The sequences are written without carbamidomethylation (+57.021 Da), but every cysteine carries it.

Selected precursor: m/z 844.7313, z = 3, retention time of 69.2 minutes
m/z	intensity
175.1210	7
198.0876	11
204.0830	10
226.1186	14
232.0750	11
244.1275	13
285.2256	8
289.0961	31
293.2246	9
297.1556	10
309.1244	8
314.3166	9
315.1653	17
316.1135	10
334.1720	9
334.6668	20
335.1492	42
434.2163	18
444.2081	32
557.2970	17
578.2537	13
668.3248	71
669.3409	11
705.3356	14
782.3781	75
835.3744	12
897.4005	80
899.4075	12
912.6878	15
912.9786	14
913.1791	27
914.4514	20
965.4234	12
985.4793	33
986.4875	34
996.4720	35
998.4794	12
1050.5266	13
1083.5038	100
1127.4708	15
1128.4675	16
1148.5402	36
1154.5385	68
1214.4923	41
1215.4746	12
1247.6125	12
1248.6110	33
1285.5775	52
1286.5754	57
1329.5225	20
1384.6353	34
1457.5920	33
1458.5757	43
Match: AN(+0.98)KEILDEAYVMASVDNPHVCR (0.99)
Modifications: deamidation on N2; Precursor mass error: -2.5 ppm; Explained intensity: 65%; Precursor neutral mass: 2531.172 Da; Order taken from the database: A1-K3, L6-E8, P18-H19
Ions assigned:
y1 175.1210
internal N(+0.98)K 244.1275
b3-H2O 297.1556
b3 315.1653
internal DEA 316.1135
y5^2+ 334.6668
y2 335.1492
y3 434.2163
b4 444.2081
b5 557.2970
y5 668.3248
y6 782.3781
y7 897.4005
b8 914.4514
b9 985.4793
b9 isotope 986.4875
y8 996.4720
y9 1083.5038
b10 1148.5402
y10 1154.5385
b11 1247.6125
y11 1285.5775
y11 isotope 1286.5754
y12 1384.6353

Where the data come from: Source organism: Homo sapiens. Proteolytic enzyme: trypsin. Which fragmentation method? HCD.